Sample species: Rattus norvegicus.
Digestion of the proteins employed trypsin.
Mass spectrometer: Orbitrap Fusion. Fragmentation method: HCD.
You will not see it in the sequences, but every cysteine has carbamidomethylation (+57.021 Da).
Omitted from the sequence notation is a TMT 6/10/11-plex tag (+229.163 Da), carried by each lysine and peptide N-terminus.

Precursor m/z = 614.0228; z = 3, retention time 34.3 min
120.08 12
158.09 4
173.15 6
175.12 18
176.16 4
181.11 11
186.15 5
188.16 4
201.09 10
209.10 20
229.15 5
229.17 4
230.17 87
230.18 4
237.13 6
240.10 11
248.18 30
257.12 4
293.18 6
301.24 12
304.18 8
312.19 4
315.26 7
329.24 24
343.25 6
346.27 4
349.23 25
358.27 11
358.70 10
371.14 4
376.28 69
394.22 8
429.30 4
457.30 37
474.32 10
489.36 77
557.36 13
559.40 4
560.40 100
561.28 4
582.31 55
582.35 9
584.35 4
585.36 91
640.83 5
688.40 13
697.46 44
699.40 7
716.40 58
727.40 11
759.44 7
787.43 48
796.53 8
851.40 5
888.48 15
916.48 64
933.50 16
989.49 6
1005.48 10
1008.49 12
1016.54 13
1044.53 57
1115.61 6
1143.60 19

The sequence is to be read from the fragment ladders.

In neutral form, the 3+ precursor at m/z 614.0228 has a mass of 1839.047 Da.

Beginning at water plus a proton (19.018), read the y ions from the C-terminus:
y1 376.28: +357.26 = K(+229.16)
y2 489.36: +113.08 = L/I
y3 560.40: +71.04 = A
y4 697.46: +137.06 = H
y5 796.53: +99.07 = V
Going from the last y ion to the whole peptide (MH+): 1043.52 = an unresolved gap

b ions in order from the N-terminus, measured from a proton (1.007):
b1 329.24: +328.23 = V with the terminal +229.16
b2 457.30: +128.06 = Q
b3 585.36: +128.06 = Q
b4 716.40: +131.04 = M
b5 787.43: +71.03 = A
b6 916.48: +129.05 = E
b7 1044.53: +128.05 = Q
b8 1143.60: +99.07 = V

The peptide assignment is VQQMAEQVHALK, for which the calculated mass is 1839.044 Da. The steps do not tell L from I, so the letters chosen there are not shown by the ladders.

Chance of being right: 0.99
Assignments: 181.11 int HA-CO; 201.09 int AE; 209.10 int HA; 230.17 whole tag; 237.13 int VH; 257.12 int QQ; 301.24 a1; 329.24 b1; 349.23 y4²⁺; 358.27 y1-H2O; 376.28 y1; 429.30 a2; 457.30 b2; 489.36 y2; 557.36 a3; 560.40 y3; 585.36 b3; 640.83 b9²⁺; 688.40 a4; 697.46 y4; 716.40 b4; 759.44 a5; 787.43 b5; 796.53 y5; 888.48 a6; 916.48 b6; 1016.54 a7; 1044.53 b7; 1115.61 a8; 1143.60 b8